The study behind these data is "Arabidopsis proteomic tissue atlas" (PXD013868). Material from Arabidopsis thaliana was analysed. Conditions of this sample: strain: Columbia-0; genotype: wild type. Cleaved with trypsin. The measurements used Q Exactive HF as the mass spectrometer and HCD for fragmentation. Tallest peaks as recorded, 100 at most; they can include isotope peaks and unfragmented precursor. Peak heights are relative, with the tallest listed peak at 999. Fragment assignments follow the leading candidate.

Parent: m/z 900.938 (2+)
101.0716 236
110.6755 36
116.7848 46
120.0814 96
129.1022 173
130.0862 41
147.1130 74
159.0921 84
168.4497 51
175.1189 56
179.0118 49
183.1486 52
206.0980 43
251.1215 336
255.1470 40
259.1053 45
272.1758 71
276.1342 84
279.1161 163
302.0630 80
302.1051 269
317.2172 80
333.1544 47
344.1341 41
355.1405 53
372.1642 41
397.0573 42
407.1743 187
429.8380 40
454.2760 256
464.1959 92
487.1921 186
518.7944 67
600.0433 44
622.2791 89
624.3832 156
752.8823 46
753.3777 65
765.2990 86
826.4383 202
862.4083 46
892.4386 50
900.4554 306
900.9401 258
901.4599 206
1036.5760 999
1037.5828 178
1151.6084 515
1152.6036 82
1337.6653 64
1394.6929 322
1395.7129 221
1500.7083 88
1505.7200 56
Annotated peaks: y1 +K 147.1130, y3 +GL 317.2172, y4 +H 454.2760, y6 +AV 624.3832, y8 +SD 826.4383, y10 +PL 1036.5760, y10^2 518.7944, y11 +D 1151.6084, y12 +W 1337.6653, y13 +G 1394.6929, b2 +MF 279.1161, b3 +Q 407.1743, b4 +G 464.1959, b6 +WD 765.2990, y1-18 129.1022, y1-17 130.0862, y14-17 1505.7200, y14-18^2 752.8823, y14-17^2 753.3777, a2 251.1215, precursor-17^2 892.4386, precursor^2 900.9401, internal FQ 276.1342, internal FQG 333.1544, internal QGW 372.1642, internal QGWD 487.1921, immonium Q 101.0716, immonium F 120.0814, immonium W 159.0921, y10 iso1 1037.5828, y11 iso1 1152.6036
Putative peptide: MFQGWDPLSDAVHGLK
Certainty: 99%
Other candidates: nothing close
PTMs: none
Chemical formula: C82H121N21O23S
Theoretical neutral mass: 1799.8665 Da
Share of listed intensity explained: 73%
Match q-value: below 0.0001
Neutral mass: 1799.861 Da